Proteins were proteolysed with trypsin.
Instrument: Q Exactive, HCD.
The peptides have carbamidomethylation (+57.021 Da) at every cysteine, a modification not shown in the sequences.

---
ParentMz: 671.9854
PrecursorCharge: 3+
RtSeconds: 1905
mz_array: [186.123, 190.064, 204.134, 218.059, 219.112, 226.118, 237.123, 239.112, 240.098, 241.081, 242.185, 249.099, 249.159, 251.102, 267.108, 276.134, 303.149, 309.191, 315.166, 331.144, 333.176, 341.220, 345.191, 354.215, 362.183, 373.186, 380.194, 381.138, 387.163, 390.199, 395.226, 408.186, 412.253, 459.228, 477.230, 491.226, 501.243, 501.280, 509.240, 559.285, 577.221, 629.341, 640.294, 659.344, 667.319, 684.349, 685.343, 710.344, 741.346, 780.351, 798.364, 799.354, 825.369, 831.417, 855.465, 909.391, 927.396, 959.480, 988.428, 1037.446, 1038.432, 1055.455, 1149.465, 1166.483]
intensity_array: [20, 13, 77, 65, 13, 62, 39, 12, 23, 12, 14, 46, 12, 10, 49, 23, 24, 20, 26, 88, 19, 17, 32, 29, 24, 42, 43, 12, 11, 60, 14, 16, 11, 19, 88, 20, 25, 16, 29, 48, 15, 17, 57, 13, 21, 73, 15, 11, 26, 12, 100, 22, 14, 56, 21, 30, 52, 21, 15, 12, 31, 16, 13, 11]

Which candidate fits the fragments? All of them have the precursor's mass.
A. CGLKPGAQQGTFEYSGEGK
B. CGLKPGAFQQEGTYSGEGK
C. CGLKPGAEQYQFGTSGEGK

Choice B (CGLKPGAFQQEGTYSGEGK).

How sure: 0.99
Peak identities: 798.364 y8; 331.144 b3; 477.230 y5; 204.134 y2; 684.349 b7; 218.059 b2; 226.118 internal-PGA; 390.199 y4; 640.294 y6; 831.417 b8; 927.396 y9; 373.186 internal-PGAF; 1038.432 y10-17; 909.391 y9-18; 354.215 internal-KPGA; 741.346 y7; 315.166 y3-18; 501.243 internal-PGAFQ; 303.149 a3; 276.134 internal-FQ; 959.480 b9; 667.319 b7-17; 186.123 y2-18; 333.176 y3; 1055.455 y10; 242.185 internal-LK; 190.064 a2; 219.112 internal-AF; 1037.446 y10-18; 780.351 y8-18; 1166.483 y11-17; 251.102 internal-YS